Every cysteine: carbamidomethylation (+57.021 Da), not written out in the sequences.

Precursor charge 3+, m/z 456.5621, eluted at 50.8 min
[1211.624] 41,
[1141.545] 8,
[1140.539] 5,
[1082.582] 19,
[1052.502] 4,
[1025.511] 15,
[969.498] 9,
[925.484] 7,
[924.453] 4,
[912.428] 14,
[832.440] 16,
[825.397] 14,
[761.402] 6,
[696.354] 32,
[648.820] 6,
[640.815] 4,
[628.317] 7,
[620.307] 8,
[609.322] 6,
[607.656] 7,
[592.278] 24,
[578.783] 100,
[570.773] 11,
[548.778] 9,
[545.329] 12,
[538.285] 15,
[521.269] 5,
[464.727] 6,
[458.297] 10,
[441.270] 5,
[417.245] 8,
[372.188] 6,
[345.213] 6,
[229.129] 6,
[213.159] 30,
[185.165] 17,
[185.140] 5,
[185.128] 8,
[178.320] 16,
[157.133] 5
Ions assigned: [(592.278, "y_12(2+)"), (648.820, "y_13(2+)"), (1052.502, "z_11"), (640.815, "z_13(2+)"), (185.128, "b_2"), (924.453, "c_10"), (157.133, "a_2")]
Best candidate: ALDAAHAAADAWGK, fairly high, 90%
Calculated mass: 1366.6630 Da
Precursor mass error: +1.1 ppm
Bond coverage: 4 of 13
Order taken from the database: A4-D10, A11-K14

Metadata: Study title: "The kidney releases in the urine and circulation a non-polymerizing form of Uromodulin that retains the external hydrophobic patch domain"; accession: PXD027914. Sample details: organism: Homo sapiens; method: Orbitrap Fusion Lumos, trypsin digest, EThcD. Protein cleavage by trypsin. Fragmented by EThcD.